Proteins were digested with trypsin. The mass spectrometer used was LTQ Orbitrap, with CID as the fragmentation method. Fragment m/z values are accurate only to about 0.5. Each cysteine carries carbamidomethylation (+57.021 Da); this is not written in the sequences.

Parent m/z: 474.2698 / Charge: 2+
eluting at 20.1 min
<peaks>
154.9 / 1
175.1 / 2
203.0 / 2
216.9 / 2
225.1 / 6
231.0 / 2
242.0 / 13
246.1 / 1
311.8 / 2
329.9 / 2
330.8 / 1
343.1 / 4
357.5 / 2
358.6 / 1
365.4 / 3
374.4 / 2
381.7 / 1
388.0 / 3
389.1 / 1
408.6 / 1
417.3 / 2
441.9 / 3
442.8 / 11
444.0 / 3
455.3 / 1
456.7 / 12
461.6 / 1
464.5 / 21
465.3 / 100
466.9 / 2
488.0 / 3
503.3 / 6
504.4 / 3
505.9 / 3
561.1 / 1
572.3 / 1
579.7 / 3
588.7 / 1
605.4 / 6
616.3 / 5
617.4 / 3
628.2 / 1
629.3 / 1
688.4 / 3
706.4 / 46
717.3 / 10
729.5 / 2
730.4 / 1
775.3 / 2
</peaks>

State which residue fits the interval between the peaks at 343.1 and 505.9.
The gap equals 162.8 and corresponds to tyrosine (Y), which has a residue mass of 163.1.

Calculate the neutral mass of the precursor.
Take the m/z, subtract 1.00728, multiply what remains by 2, and you get 946.525 Da.

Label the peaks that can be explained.
706.4 y6; 242.0 b2 +LQ; 343.1 b3 +T; 505.9 b4 +Y; 688.4 y6-H2O; 225.1 b2-NH3; 488.0 b4-H2O; 465.3 prec-H2O++

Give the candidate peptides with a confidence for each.
  LQTYPGIR (strong)